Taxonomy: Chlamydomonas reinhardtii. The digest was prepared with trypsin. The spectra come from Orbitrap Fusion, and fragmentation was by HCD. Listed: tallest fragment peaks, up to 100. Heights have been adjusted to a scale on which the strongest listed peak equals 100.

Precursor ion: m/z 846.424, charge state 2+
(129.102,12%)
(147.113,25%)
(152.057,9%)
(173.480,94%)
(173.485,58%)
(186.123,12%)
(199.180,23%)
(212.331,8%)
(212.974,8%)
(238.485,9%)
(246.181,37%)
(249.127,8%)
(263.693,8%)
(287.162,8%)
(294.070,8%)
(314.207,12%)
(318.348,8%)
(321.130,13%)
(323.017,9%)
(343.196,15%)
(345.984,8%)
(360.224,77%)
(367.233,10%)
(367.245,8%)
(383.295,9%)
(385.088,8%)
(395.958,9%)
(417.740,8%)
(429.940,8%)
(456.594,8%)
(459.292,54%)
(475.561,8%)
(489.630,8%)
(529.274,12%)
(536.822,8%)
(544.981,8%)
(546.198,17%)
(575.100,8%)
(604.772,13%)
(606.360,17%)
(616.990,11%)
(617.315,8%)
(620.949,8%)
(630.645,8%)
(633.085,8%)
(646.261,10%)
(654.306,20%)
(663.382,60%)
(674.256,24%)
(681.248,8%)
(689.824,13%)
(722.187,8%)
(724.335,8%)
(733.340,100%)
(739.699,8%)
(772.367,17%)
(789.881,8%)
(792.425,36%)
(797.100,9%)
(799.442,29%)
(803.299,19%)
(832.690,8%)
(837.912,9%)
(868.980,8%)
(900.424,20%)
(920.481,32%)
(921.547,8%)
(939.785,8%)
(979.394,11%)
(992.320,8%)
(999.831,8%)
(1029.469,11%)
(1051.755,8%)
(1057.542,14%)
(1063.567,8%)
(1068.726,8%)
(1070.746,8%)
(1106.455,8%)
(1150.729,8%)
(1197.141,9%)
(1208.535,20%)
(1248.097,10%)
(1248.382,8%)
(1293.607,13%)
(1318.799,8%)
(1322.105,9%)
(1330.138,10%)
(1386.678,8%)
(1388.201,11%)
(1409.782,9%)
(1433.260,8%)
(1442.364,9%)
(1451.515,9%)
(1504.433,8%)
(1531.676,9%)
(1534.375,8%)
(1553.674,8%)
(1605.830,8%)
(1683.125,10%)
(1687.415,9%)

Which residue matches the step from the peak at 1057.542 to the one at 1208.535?
A residue mass of 150.994, that of cysteine (C) with trioxidation, matches the observed gap of 150.993.

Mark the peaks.
129.10 -> y(1)-18, 147.11 -> y(1), 199.18 -> a(2), 246.18 -> y(2), 314.21 -> b(3), 343.20 -> y(3)-17, 360.22 -> y(3), 367.23 -> b(4)-18, 459.29 -> y(4), 529.27 -> y(10)^2, 604.77 -> y(11)^2, 606.36 -> y(5), 654.31 -> y(12)^2, 663.38 -> y(6), 689.82 -> y(13)^2, 724.34 -> y(14)-18^2, 733.34 -> y(14)^2, 772.37 -> b(7), 789.88 -> y(15)^2, 792.43 -> y(7), 837.91 -> precursor-17^2, 900.42 -> b(9), 920.48 -> y(9), 1029.47 -> b(10), 1057.54 -> y(10), 1208.54 -> y(11)

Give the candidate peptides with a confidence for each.
LISAVC(+47.98)HGAEGFVNVK [0.90]